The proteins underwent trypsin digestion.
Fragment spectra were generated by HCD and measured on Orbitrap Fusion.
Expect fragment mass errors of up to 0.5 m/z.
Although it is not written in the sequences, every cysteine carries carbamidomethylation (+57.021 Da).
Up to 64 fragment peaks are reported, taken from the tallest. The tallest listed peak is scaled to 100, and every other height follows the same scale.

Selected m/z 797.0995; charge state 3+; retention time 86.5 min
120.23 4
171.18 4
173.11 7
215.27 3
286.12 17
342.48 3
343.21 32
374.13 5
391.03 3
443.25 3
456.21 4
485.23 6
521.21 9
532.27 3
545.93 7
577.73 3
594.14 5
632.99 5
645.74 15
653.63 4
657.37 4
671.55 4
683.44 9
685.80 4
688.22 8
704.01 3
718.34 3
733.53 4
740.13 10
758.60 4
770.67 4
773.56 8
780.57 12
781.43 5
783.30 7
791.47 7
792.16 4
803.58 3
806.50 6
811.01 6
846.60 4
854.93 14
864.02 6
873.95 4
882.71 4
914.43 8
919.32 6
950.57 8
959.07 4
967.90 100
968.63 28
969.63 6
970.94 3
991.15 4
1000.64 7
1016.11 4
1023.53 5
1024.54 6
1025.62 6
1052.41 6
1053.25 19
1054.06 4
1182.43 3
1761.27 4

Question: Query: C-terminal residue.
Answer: Arginine (R).

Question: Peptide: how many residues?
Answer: The peptide has 22 residues.

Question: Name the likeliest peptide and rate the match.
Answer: (carb)-ELGLPESFVGRHPFPGPGLAIR
Confidence: 90%

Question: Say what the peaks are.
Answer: imm F (120.23), b1 (173.11), b2 (286.12), b3 (343.21), b4 (456.21), y18 3+ (645.74), y7 (683.44), y13 2+ (688.22), y21 3+ (740.13), y8 (780.57), y8 M+1 (781.43), y15 2+ (811.01), y16 2+ (854.93), b16 2+ (882.71), y17 2+ (919.32), b18-H2O 2+ (950.57), y18 2+ (967.90), b19 2+ (1016.11), y10 (1024.54)

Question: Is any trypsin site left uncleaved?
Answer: The peptide has 1, after R11.

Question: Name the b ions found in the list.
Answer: b1, b2, b3, b4, b16 and b19.

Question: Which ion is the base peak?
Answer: The m/z 967.90 peak is y18 2+, meaning the last 18 residues (PESFVGRHPFPGPGLAIR), charge 2+.

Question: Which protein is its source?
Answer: GMP synthase [glutamine-hydrolyzing] (guaA, A0A1S1P2W7), residues 386 to 407.